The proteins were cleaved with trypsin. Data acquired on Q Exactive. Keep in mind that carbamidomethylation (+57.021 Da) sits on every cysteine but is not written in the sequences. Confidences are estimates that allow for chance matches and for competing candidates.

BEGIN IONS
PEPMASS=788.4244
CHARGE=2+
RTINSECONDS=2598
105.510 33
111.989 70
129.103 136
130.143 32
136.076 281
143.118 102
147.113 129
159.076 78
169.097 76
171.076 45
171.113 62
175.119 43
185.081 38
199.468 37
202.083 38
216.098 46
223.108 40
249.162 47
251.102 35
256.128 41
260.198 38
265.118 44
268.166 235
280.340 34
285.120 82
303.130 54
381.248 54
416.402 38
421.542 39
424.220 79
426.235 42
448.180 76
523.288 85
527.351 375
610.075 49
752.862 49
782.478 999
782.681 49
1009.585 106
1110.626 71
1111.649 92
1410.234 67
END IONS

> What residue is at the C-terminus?
Lysine, i.e. K.

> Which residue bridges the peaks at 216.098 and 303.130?
They sit 87.032 apart, and that matches serine (S) (residue mass 87.032).

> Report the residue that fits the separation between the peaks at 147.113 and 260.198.
The distance between the peaks is 113.085, which fits the residue mass of leucine or isoleucine (L/I), 113.084.

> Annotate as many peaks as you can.
- 129.103: y1-H2O
- 136.076: imm. Y
- 143.118: internal-GL-CO
- 147.113: y1
- 159.076: b2
- 169.097: internal-PA
- 171.113: internal-GL
- 202.083: internal-GGS
- 216.098: b3
- 223.108: internal-SY-CO
- 251.102: internal-SY
- 256.128: internal-PGT
- 260.198: y2
- 265.118: internal-YT
- 268.166: internal-GLP
- 285.120: b4-H2O
- 303.130: b4
- 381.248: internal-PAVI
- 424.220: internal-PGTPA
- 448.180: b5-H2O
- 523.288: internal-PGTPAV
- 527.351: y5
- 782.478: y8

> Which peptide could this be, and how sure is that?
TGGSYTGGLPGTPAVIK - high, 99%

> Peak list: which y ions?
y1, y2, y5 and y8.

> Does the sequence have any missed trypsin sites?
It has none.